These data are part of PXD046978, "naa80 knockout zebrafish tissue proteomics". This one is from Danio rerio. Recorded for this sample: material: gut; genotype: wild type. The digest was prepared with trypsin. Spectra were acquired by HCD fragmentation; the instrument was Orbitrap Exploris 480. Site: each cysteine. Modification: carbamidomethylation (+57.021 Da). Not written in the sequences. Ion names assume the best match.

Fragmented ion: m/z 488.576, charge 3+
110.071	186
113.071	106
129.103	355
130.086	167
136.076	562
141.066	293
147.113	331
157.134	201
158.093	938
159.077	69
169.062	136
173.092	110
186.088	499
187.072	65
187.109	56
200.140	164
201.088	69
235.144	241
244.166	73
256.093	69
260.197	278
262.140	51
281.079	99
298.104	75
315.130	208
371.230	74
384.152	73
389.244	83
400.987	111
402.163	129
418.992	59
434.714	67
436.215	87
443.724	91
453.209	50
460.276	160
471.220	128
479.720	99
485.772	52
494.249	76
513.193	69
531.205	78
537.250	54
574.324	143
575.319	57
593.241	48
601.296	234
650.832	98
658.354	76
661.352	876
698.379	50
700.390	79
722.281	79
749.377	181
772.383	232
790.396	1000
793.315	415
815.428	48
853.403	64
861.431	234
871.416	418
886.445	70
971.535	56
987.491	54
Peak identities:
| m/z | ion |
|---|---|
| 147.113 | y1 |
| 749.377 | y6 |
| 886.445 | y7 |
| 443.724 | y7++ |
| 987.491 | y8 |
| 494.249 | y8++ |
| 601.296 | y10++ |
| 650.832 | y11++ |
| 129.103 | y1-H2O |
| 130.086 | y1-NH3 |
| 434.714 | y7-H2O++ |
| 235.144 | a2 |
| 453.209 | int DVTH |
| 110.071 | imm H |
| 136.076 | imm Y |
Match: YVDVTHSEETRK (90%)
Modifications: none
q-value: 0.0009
Protein: N-acetyltaurine hydrolase (pter, Q0P3Z2)
Location: 128-139
Observed mass: 1462.706 Da
Stretches of unproven order: D3-V4, S7-R11